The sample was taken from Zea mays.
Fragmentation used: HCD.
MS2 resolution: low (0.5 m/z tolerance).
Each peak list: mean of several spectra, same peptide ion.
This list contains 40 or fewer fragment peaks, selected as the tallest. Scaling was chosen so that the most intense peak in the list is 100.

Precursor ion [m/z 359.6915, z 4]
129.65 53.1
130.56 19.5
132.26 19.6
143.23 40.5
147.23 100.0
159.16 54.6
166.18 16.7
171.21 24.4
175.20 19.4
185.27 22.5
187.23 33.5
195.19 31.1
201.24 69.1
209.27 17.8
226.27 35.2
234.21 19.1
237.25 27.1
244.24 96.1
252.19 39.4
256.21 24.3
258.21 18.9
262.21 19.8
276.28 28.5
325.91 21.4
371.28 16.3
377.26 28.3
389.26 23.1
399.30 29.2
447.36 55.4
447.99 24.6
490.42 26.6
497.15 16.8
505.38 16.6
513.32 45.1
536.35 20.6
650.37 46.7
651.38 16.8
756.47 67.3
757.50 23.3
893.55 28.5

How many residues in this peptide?
Residues: 14.

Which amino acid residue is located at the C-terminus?
Lysine [K].

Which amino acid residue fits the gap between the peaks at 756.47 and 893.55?
The peaks are 137.08 apart, matching histidine (H) with residue mass 137.06.

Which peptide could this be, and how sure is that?
VASSVVHGGHFNPK (firm)

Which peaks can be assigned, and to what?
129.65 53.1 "n/a"
130.56 19.5 "n/a"
132.26 19.6 "n/a"
143.23 40.5 "a2"
147.23 100.0 "y1"
159.16 54.6 "n/a"
166.18 16.7 "n/a"
171.21 24.4 "b2"
175.20 19.4 "n/a"
185.27 22.5 "n/a"
187.23 33.5 "n/a"
195.19 31.1 "n/a"
201.24 69.1 "n/a"
209.27 17.8 "n/a"
226.27 35.2 "y2-H2O"
234.21 19.1 "n/a"
237.25 27.1 "n/a"
244.24 96.1 "y2"
252.19 39.4 "n/a"
256.21 24.3 "n/a"
258.21 18.9 "b3"
262.21 19.8 "n/a"
276.28 28.5 "n/a"
325.91 21.4 "n/a"
371.28 16.3 "n/a"
377.26 28.3 "n/a"
389.26 23.1 "n/a"
399.30 29.2 "n/a"
447.36 55.4 "y8²⁺"
447.99 24.6 "n/a"
490.42 26.6 "n/a"
497.15 16.8 "y9²⁺"
505.38 16.6 "y4"
513.32 45.1 "n/a"
536.35 20.6 "n/a"
650.37 46.7 "n/a"
651.38 16.8 "n/a"
756.47 67.3 "y7"
757.50 23.3 "y7 M+1"
893.55 28.5 "y8"

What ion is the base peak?
The peak at m/z 147.23 is y1: the last residue (K), charge 1+.

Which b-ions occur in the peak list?
b2 and b3.